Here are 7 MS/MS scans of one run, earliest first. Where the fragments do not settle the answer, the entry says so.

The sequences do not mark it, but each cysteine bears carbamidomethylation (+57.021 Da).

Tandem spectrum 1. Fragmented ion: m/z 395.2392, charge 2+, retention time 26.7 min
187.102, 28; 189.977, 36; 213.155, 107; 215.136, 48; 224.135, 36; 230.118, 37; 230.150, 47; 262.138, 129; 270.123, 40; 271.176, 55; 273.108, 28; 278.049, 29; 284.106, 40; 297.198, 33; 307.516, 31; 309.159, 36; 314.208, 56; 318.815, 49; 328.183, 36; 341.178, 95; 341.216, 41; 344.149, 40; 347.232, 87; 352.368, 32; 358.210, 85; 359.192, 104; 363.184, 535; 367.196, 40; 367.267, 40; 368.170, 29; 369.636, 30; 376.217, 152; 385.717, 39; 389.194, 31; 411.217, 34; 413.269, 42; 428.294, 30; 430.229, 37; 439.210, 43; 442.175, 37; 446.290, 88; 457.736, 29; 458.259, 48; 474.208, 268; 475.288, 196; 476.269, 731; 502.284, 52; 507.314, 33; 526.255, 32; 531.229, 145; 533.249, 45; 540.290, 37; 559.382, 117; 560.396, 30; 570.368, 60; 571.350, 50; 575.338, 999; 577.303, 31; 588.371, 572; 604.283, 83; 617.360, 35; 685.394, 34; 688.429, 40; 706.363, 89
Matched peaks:
347.232,y3 +LSK
476.269,y4 +E
575.338,y5 +V
688.429,y6 +L
215.136,b2 +TL
314.208,b3 +V
458.259,y4-H2O
Putative peptide: TLVELSK
Est. probability: 0.85
Mods: none; Elemental formula: C35H64N8O12; Share of listed intensity explained: 32%

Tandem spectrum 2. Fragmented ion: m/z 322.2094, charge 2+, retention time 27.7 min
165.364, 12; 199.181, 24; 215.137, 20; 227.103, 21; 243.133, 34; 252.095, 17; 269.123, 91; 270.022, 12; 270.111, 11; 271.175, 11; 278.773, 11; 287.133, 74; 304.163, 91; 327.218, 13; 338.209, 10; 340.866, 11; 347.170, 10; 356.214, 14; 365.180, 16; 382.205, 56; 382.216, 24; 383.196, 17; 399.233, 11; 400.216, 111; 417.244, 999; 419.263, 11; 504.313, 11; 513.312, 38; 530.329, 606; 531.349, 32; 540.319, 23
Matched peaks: nothing assigned
Putative peptide: no reliable match

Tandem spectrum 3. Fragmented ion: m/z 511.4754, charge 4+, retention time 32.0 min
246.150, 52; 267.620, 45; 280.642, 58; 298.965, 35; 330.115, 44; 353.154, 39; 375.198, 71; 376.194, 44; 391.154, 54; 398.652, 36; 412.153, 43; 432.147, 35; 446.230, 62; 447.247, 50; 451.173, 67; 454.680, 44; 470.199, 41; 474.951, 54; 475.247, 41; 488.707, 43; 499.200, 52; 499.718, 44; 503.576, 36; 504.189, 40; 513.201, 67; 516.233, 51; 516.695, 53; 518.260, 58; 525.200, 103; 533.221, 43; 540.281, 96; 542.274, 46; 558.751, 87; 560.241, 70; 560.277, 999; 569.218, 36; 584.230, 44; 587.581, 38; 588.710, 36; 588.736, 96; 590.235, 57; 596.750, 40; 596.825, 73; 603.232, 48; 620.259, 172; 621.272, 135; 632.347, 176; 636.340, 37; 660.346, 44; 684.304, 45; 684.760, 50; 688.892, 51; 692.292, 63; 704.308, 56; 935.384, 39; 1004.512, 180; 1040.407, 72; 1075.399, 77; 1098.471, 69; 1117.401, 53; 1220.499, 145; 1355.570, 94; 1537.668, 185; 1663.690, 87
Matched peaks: nothing assigned
Putative peptide: not identified

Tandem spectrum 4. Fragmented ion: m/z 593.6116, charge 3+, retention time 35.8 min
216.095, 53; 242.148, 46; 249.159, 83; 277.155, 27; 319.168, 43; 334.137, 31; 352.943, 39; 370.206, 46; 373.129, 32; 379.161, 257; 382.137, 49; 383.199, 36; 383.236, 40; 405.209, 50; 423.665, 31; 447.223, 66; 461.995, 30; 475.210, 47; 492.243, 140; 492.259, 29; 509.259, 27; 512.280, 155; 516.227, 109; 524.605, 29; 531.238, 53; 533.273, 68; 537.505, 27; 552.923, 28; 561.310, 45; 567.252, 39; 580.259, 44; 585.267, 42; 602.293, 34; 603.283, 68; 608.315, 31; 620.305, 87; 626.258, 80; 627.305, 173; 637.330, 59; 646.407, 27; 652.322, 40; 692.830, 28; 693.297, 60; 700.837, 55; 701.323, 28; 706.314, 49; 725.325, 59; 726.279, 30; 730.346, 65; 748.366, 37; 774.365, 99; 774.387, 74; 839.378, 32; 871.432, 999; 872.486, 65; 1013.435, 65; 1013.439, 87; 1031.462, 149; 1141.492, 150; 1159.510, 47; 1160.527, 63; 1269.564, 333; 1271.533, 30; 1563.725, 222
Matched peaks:
1031.462,y8
516.227,y8++
1159.510,y9 +Q
580.259,y9++
405.209,b3 +YQL
533.273,b4 +Q
620.305,b5 +S
748.366,b6 +Q
1013.439,y8-H2O
1141.492,y9-H2O
602.293,b5-H2O
603.283,b5-NH3
730.346,b6-H2O
Putative peptide: YQLQSQENFEAFM(ox)K
Est. probability: 0.90
Mods: oxidation on M13; Elemental formula: C79H115N19O26S; Share of listed intensity explained: 19%

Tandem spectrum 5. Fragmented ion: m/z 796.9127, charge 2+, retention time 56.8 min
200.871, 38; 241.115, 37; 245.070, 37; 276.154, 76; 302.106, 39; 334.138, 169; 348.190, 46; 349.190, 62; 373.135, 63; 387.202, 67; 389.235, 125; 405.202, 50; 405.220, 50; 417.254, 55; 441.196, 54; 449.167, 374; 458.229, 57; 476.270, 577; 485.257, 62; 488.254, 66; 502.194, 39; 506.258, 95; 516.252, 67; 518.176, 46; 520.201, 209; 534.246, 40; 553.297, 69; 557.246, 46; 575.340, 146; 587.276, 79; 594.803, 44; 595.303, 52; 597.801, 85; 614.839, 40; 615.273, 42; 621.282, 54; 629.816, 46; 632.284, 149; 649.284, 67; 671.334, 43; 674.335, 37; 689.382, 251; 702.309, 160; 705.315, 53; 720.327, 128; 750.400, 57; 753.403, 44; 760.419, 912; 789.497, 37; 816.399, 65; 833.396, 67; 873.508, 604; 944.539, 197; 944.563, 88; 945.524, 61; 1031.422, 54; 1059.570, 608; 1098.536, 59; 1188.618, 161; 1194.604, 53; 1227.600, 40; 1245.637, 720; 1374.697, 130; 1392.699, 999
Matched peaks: nothing assigned
Putative peptide: no reliable match

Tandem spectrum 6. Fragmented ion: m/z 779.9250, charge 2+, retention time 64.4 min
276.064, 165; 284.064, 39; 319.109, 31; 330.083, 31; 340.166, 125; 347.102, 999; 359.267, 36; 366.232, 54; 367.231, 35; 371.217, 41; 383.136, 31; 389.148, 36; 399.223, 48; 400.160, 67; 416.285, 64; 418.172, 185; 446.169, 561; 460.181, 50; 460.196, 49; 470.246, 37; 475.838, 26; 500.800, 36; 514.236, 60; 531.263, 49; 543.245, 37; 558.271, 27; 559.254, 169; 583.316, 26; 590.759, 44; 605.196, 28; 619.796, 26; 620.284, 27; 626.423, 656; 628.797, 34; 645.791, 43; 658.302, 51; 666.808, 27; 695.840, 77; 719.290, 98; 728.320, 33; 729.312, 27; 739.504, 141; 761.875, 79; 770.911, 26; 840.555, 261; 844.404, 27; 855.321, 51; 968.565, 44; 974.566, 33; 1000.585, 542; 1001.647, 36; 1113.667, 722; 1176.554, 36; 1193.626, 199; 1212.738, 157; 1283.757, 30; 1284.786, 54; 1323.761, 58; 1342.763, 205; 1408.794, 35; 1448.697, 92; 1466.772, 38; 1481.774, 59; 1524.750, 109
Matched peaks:
359.267,y3 +VLK
416.285,y4 +G
626.423,y6 +PL
739.504,y7 +L
840.555,y8 +T
1000.585,y9 +C
500.800,y9++
1113.667,y10 +L
1212.738,y11 +V
276.064,b2 +CD
347.102,b3 +A
446.169,b4 +V
559.254,b5 +L
719.290,b6 +C
319.109,a3
418.172,a4
531.263,a5
770.911,precursor-H2O++
367.231,internal PLGV
399.223,internal DAVL
Putative peptide: CDAVLCTLPLGVLK
Est. probability: 0.99
Mods: only the fixed ones; Elemental formula: C68H119N17O20S2; Share of listed intensity explained: 68%

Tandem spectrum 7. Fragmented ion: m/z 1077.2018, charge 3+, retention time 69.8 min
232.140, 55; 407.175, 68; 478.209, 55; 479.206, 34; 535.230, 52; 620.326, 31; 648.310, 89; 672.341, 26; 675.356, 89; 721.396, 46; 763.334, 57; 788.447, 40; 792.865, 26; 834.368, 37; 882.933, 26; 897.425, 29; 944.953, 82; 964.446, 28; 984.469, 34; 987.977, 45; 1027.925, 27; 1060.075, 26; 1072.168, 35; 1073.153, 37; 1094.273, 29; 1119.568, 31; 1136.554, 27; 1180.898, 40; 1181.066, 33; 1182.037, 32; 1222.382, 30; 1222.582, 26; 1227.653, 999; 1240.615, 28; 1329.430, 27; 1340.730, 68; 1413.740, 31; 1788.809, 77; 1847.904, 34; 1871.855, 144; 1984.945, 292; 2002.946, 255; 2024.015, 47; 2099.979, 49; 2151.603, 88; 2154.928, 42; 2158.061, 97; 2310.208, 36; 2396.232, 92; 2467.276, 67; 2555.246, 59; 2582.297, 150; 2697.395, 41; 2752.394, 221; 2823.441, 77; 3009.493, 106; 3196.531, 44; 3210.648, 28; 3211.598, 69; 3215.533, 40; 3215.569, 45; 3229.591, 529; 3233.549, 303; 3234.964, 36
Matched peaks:
232.140,y2 +GR
675.356,y6
788.447,y7 +I
1227.653,y11
1340.730,y12 +I
721.396,y13++ +T
1119.568,y20++
2396.232,y22 +SA
2467.276,y23 +A
2582.297,y24 +D
2752.394,y26 +GL
2823.441,y27 +A
3009.493,y28 +W
407.175,b3 +GYW
478.209,b4 +A
535.230,b5 +G
648.310,b6 +L
763.334,b7 +D
834.368,b8 +A
1788.809,b17
2002.946,b19 +TI
2099.979,b20 +P
2555.246,b24
1871.855,b18-H2O
1984.945,b19-H2O
3229.591,precursor
Putative peptide: GYWAGLDASAQTTSHELTIPNDLIGCIIGR
Est. probability: 0.99
Mods: only the fixed ones; Elemental formula: C141H221N39O46S; Share of listed intensity explained: 69%

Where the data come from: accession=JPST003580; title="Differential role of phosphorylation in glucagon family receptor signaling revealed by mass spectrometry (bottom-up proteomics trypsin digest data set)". Sampled organism(s): Homo sapiens. Sample details: strain: FreeStyle 293-F; material: cells; treatment: GIP (1-42); dose: 1 µM; time: 10 min. The protein sample was treated with trypsin for digestion.